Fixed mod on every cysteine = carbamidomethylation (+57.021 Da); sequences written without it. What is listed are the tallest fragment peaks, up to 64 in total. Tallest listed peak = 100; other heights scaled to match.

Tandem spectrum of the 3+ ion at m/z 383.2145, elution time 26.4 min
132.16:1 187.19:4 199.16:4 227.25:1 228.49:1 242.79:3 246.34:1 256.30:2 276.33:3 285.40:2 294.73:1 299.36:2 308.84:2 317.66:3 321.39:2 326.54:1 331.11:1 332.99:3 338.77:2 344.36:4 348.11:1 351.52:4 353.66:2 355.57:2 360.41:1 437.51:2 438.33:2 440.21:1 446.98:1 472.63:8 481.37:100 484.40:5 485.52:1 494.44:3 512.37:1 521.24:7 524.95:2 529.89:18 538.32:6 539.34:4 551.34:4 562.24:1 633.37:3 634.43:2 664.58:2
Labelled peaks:
ion	m/z
y2 +PA	187.19
y4 +HN	438.33
y5 +L	551.34
y5(2+)	276.33
y6(2+) +L	332.99
b4	484.40
b4(2+)	242.79
b8(2+)	481.37
b9(2+) +P	529.89
b8-H2O(2+)	472.63
b4 M+1	485.52
Match: VRVELLHNPA
Chance of being right: 99%
Modifications: none
Calculated mass: 1146.6509 Da
Precursor mass error: -25.5 ppm
Backbone bonds with an ion: 5 of 9
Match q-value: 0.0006
Protein: Complement C3 (C3, P01024)
Position in protein: 862-871
Protein's organism: Homo sapiens
Measured neutral mass: 1146.622 Da
Peptide ends: one end was not made by the enzyme
Order not fixed by the main ion series: V1-E4, H7-N8

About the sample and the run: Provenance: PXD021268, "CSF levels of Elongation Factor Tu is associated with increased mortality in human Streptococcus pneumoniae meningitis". The sample was obtained from Homo sapiens. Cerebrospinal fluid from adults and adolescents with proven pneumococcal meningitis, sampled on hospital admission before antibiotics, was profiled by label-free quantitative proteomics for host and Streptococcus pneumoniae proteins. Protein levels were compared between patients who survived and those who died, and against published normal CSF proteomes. Recorded for this sample: material: cerebrospinal fluid; clinical group: pneumococcal meningitis; time: hospital admission, before antibiotics. Proteolysis was carried out with trypsin. The mass spectrometer used was LTQ Orbitrap, with CID as the fragmentation method. MS2 resolution: low (0.5 m/z tolerance).